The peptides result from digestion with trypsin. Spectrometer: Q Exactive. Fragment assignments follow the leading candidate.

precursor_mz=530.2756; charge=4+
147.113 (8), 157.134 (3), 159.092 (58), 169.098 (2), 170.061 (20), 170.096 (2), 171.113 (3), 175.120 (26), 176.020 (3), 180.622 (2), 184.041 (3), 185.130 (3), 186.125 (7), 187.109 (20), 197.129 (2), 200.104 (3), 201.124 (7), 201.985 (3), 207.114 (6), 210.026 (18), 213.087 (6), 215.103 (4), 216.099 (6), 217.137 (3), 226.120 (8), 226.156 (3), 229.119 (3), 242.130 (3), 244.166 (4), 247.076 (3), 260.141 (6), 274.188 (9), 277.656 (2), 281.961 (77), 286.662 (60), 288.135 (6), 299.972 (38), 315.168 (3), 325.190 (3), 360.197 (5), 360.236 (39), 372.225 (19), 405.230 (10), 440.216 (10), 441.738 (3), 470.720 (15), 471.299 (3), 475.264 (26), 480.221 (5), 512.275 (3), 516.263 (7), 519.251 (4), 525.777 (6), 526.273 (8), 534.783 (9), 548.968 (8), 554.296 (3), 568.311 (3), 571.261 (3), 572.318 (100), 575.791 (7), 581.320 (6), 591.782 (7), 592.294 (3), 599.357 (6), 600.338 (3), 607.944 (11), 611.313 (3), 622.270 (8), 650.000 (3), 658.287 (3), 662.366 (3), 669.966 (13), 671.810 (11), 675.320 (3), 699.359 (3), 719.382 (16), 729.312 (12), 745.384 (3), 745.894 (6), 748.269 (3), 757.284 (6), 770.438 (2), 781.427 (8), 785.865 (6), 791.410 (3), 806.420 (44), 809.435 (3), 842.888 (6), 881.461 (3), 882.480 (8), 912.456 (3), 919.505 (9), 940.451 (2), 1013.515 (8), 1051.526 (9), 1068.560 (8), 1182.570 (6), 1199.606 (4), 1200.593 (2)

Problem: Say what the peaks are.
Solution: y1 = 175.120; y3 = 360.236; y3 2+ = 180.622; y4 = 475.264; y4 3+ = 159.092; y5 = 572.318; y5 2+ = 286.662; y6 = 719.382; y6 2+ = 360.197; y7 = 806.420; y8 = 919.505; y9 2+ = 525.777; y13 2+ = 745.384; y14 2+ = 809.435; b2 = 288.135; b9 = 1068.560; b9 2+ = 534.783; b10 = 1199.606; y5-H2O 2+ = 277.656; b9-NH3 = 1051.526; b9-NH3 2+ = 526.273; b10-NH3 = 1182.570; b10-NH3 2+ = 591.782; a2 = 260.141; int GK = 186.125; int VD-CO = 187.109; int IS = 201.124; int PD = 213.087; int VD = 215.103; int TN = 216.099; int PQ = 226.120; int KP = 226.156; int DM = 247.076; int TNV = 315.168; int PQV = 325.190; int PQVD = 440.216; int PQVDM = 571.261

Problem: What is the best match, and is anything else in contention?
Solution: WTNVKPQVDMISFPDGKR (secure, 99%)

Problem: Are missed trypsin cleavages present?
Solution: Yes, 1: after K17.

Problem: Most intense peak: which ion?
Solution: The identity of the m/z 572.318 peak is y5: the last 5 residues (PDGKR), charge 1+.

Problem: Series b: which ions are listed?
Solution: b2, b9 and b10.

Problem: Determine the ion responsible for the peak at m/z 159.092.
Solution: mz=159.092; ion=y4 3+; description=the last 4 residues (DGKR), charge 3+